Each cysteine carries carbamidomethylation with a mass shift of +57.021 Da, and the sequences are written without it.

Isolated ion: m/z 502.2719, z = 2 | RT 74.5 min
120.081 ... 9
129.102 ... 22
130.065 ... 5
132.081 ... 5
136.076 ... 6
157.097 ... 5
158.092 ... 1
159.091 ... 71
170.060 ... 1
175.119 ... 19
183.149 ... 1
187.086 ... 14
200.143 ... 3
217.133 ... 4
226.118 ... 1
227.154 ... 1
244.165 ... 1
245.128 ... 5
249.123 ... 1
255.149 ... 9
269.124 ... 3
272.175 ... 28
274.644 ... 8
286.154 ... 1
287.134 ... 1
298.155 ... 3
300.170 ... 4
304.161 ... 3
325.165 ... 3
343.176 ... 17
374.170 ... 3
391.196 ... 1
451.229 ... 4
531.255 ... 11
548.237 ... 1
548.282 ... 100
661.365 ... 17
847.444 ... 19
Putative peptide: GVWIPFER [0.99]
Elemental formula: C49H70N12O11
Monoisotopic mass: 1002.5287 Da
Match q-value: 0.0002
What each peak is: 120.081 [immonium F]; 129.102 [a2]; 157.097 [b2]; 158.092 [y1-NH3]; 159.091 [immonium W]; 175.119 [y1]; 217.133 [int PF-CO]; 245.128 [int PF]; 272.175 [int WI-CO]; 274.644 [y4^2]; 286.154 [y2-H2O]; 287.134 [y2-NH3]; 300.170 [int WI]; 304.161 [y2]; 325.165 [b3-H2O]; 343.176 [b3]; 374.170 [int PFE]; 451.229 [y3]; 531.255 [y4-NH3]; 548.282 [y4]; 661.365 [y5]; 847.444 [y6]

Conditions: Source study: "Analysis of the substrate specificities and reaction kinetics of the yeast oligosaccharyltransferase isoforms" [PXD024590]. Organism: Saccharomyces cerevisiae. Conditions of this sample: strain: BY4742 derivative; material: purified oligosaccharyltransferase complex; genotype: OST3 complex only (ost6 deletion, OST3 overexpression, OST4-1D4 tag); extract: tryptic peptides, EndoH deglycosylated. Digestion: trypsin. MS/MS on Q Exactive, fragmentation by HCD.